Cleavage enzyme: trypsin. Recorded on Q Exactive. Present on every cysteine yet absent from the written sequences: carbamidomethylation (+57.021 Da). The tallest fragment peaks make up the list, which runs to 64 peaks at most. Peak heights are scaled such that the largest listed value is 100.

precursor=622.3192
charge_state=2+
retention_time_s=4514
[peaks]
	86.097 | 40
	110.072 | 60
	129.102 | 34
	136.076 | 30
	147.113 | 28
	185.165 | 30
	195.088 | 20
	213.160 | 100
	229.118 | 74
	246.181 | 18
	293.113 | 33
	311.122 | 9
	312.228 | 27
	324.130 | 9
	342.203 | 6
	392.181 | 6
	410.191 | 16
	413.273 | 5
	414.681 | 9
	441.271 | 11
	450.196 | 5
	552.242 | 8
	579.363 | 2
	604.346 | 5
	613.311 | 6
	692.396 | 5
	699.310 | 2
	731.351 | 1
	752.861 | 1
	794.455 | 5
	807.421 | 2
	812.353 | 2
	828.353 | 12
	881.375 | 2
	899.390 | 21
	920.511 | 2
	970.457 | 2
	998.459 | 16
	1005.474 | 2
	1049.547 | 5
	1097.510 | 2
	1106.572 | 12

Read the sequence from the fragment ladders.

The neutral mass of the precursor (m/z 622.3192, 2+) is 1242.624 Da.

y ladder, read from the C-terminal end, beginning with water plus a proton (19.018):
y1 147.113: +128.095 = K
y2 246.181: +99.068 = V
y(n) 692.396: +446.215 = an unread stretch
y(n) 807.421: +115.025 = D
y(n) 920.511: +113.090 = L/I
y(n) 1049.547: +129.036 = E
y(n) 1106.572: +57.025 = G
The whole peptide (MH+) lies 137.06 above the last y ion, matching H

b series, read from the N-terminus, beginning at a proton (1.007):
b2 195.088: +194.081 = a gap that may be G + H (this step gives no order)
b3 324.130: +129.042 = E
b5 552.242: +228.112 = a gap that may be D + L/I, or E + V, or M + P (this step gives no order)
b6 699.310: +147.068 = F
b7 828.353: +129.043 = E
b8 899.390: +71.037 = A
b9 998.459: +99.069 = V
From: last b ion; to: whole peptide (MH+ - H2O); difference: 227.16 = a gap that may be K + V (this step gives no order)

Peptide: HGEIDFEAVVK | calculated mass: 1242.624 Da. The steps do not tell L from I, so the letters chosen there are not shown by the ladders.

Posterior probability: 99%
Peak labels:
86.097: L/I immonium
110.072: H immonium
129.102: y1-H2O+
147.113: y1+
195.088: b2+
229.118: internal ID
246.181: y2+
324.130: b3+
414.681: b7++
450.196: b8++
552.242: b5+
613.311: precursor-H2O++
692.396: y6+
699.310: b6+
807.421: y7+
828.353: b7+
881.375: b8-H2O+
899.390: b8+
920.511: y8+
970.457: a9+
998.459: b9+
1049.547: y9+
1106.572: y10+